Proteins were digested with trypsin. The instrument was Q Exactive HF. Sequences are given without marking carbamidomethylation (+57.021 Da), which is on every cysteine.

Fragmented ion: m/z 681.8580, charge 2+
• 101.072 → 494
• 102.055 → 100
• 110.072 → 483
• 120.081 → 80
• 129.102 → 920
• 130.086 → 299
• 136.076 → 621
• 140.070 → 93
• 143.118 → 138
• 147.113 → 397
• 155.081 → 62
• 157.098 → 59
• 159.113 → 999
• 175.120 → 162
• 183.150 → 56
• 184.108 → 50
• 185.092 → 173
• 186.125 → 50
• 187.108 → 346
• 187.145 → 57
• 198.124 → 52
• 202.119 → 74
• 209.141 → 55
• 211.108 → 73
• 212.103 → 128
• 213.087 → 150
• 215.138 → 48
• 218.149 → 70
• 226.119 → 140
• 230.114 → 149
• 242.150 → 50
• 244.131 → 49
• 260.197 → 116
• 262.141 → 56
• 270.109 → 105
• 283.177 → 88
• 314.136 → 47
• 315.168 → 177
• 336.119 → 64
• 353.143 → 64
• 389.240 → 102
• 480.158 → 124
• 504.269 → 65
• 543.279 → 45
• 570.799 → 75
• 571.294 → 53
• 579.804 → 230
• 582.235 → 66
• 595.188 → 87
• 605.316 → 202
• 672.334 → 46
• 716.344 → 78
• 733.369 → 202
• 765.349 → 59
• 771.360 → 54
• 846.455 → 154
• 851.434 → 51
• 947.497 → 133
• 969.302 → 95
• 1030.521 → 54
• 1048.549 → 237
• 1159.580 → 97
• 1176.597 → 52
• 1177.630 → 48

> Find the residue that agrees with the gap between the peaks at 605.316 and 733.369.
Measured gap 128.053 versus residue mass 128.059: a match to glutamine (Q).

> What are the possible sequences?
SVQTTLQTDEIK
Certainty: near certain, 99%
Could also be: none in contention

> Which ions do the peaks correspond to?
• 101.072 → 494 immonium Q
• 102.055 → 100 immonium E
• 110.072 → 483 unknown
• 120.081 → 80 unknown
• 129.102 → 920 y_1-H2O
• 130.086 → 299 y_1-NH3
• 136.076 → 621 unknown
• 140.070 → 93 unknown
• 143.118 → 138 unknown
• 147.113 → 397 y_1
• 155.081 → 62 unknown
• 157.098 → 59 unknown
• 159.113 → 999 a_2
• 175.120 → 162 unknown
• 183.150 → 56 unknown
• 184.108 → 50 unknown
• 185.092 → 173 unknown
• 186.125 → 50 unknown
• 187.108 → 346 b_2
• 187.145 → 57 unknown
• 198.124 → 52 unknown
• 202.119 → 74 unknown
• 209.141 → 55 unknown
• 211.108 → 73 unknown
• 212.103 → 128 unknown
• 213.087 → 150 unknown
• 215.138 → 48 unknown
• 218.149 → 70 unknown
• 226.119 → 140 unknown
• 230.114 → 149 unknown
• 242.150 → 50 unknown
• 244.131 → 49 unknown
• 260.197 → 116 y_2
• 262.141 → 56 unknown
• 270.109 → 105 unknown
• 283.177 → 88 unknown
• 314.136 → 47 unknown
• 315.168 → 177 b_3
• 336.119 → 64 unknown
• 353.143 → 64 unknown
• 389.240 → 102 y_3
• 480.158 → 124 unknown
• 504.269 → 65 y_4
• 543.279 → 45 unknown
• 570.799 → 75 unknown
• 571.294 → 53 unknown
• 579.804 → 230 y_10-H2O^2
• 582.235 → 66 unknown
• 595.188 → 87 unknown
• 605.316 → 202 y_5
• 672.334 → 46 unknown
• 716.344 → 78 y_6-NH3
• 733.369 → 202 y_6
• 765.349 → 59 unknown
• 771.360 → 54 unknown
• 846.455 → 154 y_7
• 851.434 → 51 unknown
• 947.497 → 133 y_8
• 969.302 → 95 unknown
• 1030.521 → 54 unknown
• 1048.549 → 237 y_9
• 1159.580 → 97 y_10-NH3
• 1176.597 → 52 y_10
• 1177.630 → 48 unknown

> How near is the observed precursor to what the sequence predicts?
m/z (calc) = 681.8592; error = -1.7 ppm.

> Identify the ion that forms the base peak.
m/z 159.113 corresponds to a_2, i.e. the first 2 residues (SV), charge 1+, minus CO.